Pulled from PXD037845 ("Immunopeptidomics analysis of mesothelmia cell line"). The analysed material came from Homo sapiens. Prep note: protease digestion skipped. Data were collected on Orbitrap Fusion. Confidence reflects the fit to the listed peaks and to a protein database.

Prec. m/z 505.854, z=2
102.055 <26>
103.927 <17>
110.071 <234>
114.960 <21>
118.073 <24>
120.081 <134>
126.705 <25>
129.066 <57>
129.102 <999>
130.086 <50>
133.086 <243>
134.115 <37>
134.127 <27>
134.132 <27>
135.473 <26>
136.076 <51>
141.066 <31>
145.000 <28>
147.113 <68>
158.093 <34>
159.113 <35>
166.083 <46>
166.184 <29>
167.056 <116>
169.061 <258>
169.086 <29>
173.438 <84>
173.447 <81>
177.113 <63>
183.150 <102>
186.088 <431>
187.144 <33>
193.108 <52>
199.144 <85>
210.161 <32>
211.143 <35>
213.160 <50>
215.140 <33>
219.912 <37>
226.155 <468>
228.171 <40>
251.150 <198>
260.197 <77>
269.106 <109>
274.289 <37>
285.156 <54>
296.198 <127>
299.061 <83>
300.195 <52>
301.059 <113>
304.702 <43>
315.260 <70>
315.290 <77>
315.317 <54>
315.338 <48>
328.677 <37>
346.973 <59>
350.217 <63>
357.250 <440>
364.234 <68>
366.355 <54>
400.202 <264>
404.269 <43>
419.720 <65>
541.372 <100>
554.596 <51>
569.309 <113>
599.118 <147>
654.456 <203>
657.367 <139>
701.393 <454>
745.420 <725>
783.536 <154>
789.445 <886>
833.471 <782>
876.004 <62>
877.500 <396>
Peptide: KVVTIIPKI
P(correct): 90%
Modified residues: none
Calculated mass: 1009.6900 Da
Bond coverage: 4 of 8
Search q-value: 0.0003
Protein match: Armadillo repeat-containing protein 10 (ARMC10, Q8N2F6)
Taxon: Homo sapiens
Order not fixed by the main ion series: K1-V2, V3-I5, K8-I9
Ion assignments: b2-H2O+ (210.161), b2-NH3+ (211.143), b2+ (228.171), y2+ (260.197), y3+ (357.250), b5+ (541.372), b6+ (654.456), y7+ (783.536)